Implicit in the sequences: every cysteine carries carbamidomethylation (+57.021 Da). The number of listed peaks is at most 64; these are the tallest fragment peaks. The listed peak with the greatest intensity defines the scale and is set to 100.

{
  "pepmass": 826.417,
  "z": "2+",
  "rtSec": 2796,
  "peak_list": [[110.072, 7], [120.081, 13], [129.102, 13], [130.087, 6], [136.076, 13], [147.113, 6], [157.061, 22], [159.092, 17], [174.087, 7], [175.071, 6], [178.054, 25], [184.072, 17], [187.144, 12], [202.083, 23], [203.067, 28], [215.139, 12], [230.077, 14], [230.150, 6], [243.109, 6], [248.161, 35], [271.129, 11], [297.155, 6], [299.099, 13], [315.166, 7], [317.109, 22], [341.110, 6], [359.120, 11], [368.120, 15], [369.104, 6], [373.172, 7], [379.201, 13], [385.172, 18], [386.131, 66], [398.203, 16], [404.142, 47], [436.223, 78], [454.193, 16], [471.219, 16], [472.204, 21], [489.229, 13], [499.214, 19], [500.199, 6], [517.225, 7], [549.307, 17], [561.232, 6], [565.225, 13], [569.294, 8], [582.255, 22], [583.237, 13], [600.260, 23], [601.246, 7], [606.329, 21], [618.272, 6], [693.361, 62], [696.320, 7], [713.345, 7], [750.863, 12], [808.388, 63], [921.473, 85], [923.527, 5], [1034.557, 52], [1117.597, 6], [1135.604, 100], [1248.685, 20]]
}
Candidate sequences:
1) SDNSLTIIDSGIGMTK (almost certain)
Chemical formula: C68H118N18O27S
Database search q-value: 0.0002
Precursor neutral mass: 1650.819 Da
Annotation: y1+ 147.113, y2+ 248.161, y3+ 379.201, y4+ 436.223, y5+ 549.307, y6+ 606.329, y7+ 693.361, y8+ 808.388, y9+ 921.473, y10+ 1034.557, y11+ 1135.604, y12+ 1248.685, b2+ 203.067, b3+ 317.109, b4+ 404.142, b5+ 517.225, b6+ 618.272, y1-H2O+ 129.102, y1-NH3+ 130.087, y2-H2O+ 230.150, y11-H2O+ 1117.597, b3-H2O+ 299.099, b4-H2O+ 386.131, b5-H2O+ 499.214, b5-NH3+ 500.199, b6-H2O+ 600.260, b6-NH3+ 601.246, b7-H2O+ 713.345, a2+ 175.071, a5+ 489.229, int. NS-CO 174.087, int. NS-H2O 184.072, int. LT-CO 187.144, int. NS 202.083, int. LT 215.139, int. DN 230.077, int. NSL-H2O 297.155, int. NSL 315.166, int. IDSG 373.172

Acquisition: This one is from Macrostomum lignano. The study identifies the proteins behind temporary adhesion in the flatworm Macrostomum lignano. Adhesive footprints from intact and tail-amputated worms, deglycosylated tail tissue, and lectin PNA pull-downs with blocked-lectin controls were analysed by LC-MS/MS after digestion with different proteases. Recorded for this sample: strain: DV1; material: tail tissue; extract: deglycosylated. Protein cleavage by trypsin. Mass spectrometer Q Exactive, fragmentation HCD.